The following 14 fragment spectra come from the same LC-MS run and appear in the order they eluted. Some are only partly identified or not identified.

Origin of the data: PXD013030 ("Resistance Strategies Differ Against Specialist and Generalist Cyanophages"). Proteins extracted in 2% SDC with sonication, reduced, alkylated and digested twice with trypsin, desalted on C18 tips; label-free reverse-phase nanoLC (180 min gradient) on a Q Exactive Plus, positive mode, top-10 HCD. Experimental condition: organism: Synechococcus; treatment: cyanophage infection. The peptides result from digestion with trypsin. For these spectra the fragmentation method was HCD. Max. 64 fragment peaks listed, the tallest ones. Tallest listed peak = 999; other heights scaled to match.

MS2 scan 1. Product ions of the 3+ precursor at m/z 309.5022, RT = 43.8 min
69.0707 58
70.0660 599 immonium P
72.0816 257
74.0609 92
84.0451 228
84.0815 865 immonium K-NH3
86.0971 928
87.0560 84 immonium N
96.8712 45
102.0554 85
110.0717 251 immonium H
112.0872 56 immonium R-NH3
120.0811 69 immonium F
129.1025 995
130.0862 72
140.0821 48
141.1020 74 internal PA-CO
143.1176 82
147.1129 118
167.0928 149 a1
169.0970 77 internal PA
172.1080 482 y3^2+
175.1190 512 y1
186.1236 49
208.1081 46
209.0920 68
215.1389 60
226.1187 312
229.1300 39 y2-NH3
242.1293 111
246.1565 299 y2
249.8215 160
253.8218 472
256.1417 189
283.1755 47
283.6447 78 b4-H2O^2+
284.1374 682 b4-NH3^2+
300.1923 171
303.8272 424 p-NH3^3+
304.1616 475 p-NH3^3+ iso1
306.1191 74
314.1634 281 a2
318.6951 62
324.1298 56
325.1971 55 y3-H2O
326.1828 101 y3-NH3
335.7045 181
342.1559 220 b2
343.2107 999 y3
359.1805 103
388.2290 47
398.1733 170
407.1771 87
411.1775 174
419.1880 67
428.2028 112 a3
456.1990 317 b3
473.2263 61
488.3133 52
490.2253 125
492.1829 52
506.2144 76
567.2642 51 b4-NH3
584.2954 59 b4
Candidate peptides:
  [+57.0215]-HFNKPAR - 45%
  H[+57.0215]FNKPAR - 10%
Too few site-determining ions to place the modification firmly.

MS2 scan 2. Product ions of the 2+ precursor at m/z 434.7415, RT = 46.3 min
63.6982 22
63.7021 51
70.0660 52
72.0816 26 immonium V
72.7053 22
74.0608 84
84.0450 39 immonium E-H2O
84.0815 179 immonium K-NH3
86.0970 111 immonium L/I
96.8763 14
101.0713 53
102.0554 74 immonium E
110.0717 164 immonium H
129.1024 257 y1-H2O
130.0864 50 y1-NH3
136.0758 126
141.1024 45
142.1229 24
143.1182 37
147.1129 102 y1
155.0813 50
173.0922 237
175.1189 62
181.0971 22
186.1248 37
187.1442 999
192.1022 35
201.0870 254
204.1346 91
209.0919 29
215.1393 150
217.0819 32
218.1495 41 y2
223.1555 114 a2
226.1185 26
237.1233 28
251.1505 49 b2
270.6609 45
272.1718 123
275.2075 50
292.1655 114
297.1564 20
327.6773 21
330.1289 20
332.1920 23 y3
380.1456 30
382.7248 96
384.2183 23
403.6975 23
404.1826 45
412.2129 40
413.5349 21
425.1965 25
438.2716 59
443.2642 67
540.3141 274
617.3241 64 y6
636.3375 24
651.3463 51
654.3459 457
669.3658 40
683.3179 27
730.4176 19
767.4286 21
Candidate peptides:
  HIGEVNAK as its M+1 isotope - 80%

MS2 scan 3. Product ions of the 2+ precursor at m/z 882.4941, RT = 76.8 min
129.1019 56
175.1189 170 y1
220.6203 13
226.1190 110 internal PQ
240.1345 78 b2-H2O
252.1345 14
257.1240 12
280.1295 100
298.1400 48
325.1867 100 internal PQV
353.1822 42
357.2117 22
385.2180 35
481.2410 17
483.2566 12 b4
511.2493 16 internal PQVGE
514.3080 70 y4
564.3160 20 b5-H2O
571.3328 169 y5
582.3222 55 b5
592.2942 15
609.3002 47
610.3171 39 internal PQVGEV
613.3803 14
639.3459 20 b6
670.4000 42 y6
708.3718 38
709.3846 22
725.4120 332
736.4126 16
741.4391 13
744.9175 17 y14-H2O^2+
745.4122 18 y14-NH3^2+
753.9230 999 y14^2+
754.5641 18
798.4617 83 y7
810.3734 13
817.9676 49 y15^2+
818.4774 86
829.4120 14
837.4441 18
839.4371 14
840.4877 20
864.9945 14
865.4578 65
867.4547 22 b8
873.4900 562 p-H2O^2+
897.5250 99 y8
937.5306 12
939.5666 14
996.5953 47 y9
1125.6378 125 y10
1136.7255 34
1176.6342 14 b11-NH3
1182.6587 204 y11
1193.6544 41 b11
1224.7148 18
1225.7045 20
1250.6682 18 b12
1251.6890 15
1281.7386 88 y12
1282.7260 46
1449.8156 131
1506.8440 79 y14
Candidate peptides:
  EKPQVGEVVQVGPGK[+57.0215]R - 70%

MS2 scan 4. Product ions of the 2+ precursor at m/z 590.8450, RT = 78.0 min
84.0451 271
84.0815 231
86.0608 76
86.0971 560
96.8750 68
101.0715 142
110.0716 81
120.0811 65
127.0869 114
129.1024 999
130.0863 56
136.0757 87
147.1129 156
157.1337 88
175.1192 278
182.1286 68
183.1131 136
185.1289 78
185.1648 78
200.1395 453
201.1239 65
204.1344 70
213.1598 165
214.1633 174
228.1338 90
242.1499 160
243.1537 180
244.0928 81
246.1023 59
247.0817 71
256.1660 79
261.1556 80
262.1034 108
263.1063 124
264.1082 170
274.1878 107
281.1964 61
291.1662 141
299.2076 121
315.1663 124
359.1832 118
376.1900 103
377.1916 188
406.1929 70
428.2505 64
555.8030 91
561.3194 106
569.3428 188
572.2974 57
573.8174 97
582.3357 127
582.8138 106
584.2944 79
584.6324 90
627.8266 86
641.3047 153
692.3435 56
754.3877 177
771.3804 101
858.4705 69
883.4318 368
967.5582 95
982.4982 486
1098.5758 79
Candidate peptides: no reliable match

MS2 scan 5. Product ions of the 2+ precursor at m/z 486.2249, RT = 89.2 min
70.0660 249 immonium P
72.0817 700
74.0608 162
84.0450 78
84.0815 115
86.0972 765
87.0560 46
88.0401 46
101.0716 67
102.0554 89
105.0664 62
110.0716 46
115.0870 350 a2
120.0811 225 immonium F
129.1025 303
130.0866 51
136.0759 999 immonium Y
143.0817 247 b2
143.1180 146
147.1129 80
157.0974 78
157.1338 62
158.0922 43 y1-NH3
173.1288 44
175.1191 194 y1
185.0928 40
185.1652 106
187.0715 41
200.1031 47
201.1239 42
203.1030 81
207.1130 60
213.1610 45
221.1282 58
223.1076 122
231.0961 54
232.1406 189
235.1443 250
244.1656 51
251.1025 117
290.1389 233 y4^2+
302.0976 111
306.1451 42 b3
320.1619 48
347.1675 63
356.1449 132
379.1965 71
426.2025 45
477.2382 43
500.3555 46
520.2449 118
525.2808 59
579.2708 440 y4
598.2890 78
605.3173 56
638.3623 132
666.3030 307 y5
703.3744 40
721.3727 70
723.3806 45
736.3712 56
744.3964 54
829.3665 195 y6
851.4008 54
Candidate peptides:
  AAYSPC[+57.0215]FR - 95%
Bonds covered: 4 of 7 | Peptide ends: one end was not made by the enzyme

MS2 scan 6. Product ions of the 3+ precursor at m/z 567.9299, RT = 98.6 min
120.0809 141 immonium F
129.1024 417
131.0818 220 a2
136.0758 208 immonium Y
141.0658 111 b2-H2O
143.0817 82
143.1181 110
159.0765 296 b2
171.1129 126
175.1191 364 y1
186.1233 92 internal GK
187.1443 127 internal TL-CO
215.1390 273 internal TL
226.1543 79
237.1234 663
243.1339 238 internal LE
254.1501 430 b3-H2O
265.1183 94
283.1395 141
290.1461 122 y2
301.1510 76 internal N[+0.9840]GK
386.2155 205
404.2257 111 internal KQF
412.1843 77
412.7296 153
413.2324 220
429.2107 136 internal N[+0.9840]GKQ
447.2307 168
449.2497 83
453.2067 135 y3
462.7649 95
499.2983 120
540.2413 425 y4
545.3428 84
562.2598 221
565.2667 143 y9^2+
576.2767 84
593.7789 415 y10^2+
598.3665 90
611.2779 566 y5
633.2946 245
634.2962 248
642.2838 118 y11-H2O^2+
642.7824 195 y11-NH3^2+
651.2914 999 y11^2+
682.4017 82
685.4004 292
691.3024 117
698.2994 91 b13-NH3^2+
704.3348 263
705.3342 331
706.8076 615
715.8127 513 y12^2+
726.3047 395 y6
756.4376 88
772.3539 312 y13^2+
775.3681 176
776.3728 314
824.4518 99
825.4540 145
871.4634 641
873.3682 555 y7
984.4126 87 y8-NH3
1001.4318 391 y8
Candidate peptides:
  GTLEN[+0.9840]GKQFDASYDR - 99%
Bonds covered: 13 of 14

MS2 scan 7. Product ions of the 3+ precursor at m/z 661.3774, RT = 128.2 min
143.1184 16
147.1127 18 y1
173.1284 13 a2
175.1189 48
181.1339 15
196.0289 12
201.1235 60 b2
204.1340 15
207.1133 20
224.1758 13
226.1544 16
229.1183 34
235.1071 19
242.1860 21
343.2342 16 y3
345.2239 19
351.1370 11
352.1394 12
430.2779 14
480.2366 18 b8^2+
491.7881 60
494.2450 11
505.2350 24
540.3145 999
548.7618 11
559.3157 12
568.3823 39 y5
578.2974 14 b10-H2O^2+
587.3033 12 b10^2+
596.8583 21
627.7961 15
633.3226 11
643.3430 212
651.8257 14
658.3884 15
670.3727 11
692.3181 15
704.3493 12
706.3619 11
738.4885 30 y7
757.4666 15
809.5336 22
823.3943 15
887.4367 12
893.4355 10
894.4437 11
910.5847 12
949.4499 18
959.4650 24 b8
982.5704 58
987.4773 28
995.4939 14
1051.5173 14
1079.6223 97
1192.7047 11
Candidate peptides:
  VTK[+57.0215]EESIDLTAGIPKPVK - 15%
  VTKEESID[+57.0215]LTAGIPKPVK - 15%
Too few site-determining ions to place the modification firmly.

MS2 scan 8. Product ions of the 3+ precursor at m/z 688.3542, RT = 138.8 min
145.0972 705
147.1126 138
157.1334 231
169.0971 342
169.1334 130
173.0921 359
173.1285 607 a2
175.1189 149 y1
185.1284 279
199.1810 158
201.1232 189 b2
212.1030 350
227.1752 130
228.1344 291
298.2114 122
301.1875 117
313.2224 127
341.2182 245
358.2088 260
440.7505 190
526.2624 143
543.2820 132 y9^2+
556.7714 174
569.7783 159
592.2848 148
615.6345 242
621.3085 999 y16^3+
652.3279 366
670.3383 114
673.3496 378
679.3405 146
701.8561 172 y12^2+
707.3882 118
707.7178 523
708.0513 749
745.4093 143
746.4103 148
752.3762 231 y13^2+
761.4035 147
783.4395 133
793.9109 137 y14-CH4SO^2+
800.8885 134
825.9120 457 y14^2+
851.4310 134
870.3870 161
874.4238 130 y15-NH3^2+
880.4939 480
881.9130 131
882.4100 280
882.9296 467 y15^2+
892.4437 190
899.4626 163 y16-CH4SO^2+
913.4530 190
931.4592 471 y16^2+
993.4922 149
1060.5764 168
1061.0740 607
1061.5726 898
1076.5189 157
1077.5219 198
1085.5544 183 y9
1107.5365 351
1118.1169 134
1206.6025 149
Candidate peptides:
  SIPNFTVM[+15.9949]APKDEAELQR as its M+1 isotope - 90%
Bonds covered: 7 of 17

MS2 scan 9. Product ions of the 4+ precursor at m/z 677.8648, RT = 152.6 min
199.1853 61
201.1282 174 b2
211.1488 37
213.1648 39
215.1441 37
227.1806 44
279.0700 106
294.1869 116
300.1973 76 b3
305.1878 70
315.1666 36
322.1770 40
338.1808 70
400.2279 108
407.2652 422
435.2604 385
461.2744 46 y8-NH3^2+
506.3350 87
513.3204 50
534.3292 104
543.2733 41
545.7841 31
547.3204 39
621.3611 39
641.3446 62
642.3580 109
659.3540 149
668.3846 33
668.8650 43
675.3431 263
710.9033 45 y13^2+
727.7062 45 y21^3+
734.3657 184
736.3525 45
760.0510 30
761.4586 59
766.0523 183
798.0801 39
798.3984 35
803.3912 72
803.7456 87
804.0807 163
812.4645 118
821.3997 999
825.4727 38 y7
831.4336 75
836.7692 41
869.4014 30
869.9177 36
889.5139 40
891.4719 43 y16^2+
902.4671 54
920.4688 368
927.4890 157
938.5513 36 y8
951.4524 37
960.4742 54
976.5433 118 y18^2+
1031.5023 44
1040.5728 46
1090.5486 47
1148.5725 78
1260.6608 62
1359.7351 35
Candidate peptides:
  TVVLNGGDGLHSHPSQGLLDLHTLAR as its M+1 isotope - 45%
  TVVLN[+0.9840]GGDGLHSHPSQGLLDLHTLAR - 35%
The 1 Da shift has two readings: isotope or deamidation.

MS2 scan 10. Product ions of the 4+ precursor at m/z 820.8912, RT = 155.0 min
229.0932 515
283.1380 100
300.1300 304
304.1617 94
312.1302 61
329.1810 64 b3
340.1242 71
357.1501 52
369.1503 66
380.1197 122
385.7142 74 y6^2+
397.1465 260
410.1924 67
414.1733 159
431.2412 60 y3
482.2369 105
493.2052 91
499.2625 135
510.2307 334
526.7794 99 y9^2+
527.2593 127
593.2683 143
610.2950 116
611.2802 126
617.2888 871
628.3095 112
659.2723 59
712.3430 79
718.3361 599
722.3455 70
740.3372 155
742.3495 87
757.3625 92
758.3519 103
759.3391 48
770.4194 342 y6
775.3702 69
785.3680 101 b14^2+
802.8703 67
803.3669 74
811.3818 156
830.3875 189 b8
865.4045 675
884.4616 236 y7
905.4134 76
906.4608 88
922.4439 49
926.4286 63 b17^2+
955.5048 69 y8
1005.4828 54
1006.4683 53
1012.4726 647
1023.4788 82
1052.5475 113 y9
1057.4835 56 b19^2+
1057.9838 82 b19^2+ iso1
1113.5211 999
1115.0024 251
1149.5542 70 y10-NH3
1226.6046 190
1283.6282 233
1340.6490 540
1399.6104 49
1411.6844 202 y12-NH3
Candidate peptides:
  AKEIADSDPGKYFM[+15.9949]PGQFDNPANPEIHFK as its M+1 isotope - 50%
  AKEIADSDP[+15.9949]GKYFMPGQFDNPANPEIHFK as its M+1 isotope - 20%
  AKEIADSDPGKYFM[+15.9949]PGQFDN[+0.9840]PANPEIHFK - 15%

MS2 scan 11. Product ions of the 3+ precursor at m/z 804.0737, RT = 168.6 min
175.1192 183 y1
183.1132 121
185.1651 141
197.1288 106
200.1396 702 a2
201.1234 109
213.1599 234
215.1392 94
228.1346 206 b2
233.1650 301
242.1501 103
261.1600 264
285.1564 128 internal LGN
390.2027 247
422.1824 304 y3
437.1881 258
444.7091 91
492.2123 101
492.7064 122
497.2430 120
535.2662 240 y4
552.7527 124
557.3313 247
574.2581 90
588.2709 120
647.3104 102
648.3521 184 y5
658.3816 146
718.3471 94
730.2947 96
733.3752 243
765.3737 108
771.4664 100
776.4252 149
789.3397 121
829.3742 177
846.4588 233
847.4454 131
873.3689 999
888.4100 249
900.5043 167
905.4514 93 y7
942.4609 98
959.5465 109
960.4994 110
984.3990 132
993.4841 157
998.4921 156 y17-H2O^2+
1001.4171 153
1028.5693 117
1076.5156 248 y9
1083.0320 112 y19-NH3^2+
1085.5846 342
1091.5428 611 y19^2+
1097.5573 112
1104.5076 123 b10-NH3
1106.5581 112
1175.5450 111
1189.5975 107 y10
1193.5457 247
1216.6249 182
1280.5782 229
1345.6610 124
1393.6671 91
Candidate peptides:
  NLPASVLHC[+57.0215]EVLGNEQLISC[+57.0215]R as its M+1 isotope - 90%
Bonds covered: 8 of 20

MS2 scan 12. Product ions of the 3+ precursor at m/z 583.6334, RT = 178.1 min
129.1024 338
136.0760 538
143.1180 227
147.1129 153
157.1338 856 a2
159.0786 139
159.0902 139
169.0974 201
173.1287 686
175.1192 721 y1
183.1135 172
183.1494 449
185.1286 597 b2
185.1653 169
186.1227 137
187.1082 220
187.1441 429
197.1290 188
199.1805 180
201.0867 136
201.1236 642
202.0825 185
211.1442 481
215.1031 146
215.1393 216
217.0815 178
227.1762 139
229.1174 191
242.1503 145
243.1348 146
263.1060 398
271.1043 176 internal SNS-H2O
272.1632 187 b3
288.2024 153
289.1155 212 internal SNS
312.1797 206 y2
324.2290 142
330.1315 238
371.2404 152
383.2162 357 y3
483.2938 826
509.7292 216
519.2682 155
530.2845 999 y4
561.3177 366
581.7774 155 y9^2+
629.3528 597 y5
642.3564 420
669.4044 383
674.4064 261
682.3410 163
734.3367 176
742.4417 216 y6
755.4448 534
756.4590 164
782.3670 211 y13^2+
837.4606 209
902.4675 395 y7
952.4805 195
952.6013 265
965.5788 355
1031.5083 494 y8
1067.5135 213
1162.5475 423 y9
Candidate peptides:
  LASNSLMEC[+57.0215]LVFAHR as its M+1 isotope - 90%
Bonds covered: 11 of 14

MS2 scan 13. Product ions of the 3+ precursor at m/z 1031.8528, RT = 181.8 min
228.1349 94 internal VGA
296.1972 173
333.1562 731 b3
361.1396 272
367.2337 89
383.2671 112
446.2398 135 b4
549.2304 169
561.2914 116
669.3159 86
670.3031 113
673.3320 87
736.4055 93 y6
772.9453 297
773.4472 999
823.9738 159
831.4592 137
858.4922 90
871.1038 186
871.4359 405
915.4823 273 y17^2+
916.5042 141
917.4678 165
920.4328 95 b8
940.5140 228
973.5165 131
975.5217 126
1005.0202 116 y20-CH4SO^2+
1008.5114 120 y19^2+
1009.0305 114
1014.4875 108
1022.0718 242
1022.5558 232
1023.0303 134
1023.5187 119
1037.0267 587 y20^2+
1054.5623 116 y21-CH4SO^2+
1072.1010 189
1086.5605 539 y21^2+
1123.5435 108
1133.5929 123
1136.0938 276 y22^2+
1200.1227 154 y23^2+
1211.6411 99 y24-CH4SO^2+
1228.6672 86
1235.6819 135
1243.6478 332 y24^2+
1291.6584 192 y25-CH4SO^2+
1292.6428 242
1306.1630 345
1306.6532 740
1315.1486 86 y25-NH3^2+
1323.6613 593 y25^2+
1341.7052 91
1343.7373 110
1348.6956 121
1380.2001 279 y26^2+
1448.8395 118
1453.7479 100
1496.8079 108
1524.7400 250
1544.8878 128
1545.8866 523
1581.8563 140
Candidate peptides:
  NAFIC[+57.0215]SQVVGADGAVLGVDRNPDM[+15.9949]LTLSR as its M+2 isotope - 90%
Bonds covered: 10 of 28

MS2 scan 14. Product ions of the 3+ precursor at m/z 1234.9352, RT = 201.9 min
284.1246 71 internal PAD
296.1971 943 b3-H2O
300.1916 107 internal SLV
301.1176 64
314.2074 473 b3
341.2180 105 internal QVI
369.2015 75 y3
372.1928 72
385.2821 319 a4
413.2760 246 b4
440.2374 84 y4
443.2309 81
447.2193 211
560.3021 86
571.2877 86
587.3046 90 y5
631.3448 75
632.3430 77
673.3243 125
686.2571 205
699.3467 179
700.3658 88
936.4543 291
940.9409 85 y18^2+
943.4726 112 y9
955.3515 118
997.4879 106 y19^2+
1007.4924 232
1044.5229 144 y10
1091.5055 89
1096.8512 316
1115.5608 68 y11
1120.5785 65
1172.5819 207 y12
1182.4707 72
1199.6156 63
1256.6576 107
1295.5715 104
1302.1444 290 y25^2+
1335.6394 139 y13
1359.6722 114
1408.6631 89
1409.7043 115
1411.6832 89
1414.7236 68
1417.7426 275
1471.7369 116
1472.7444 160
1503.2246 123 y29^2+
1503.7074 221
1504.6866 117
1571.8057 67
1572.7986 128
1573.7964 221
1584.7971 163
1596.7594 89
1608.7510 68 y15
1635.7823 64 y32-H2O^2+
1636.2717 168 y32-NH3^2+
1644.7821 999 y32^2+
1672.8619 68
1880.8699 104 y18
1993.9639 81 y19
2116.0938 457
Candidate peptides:
  ISLVPADGC[+57.0215]ANPGDQVILGNTC[+57.0215]LYGATGGELFAHGR as its M+2 isotope - 85%
Bonds covered: 15 of 35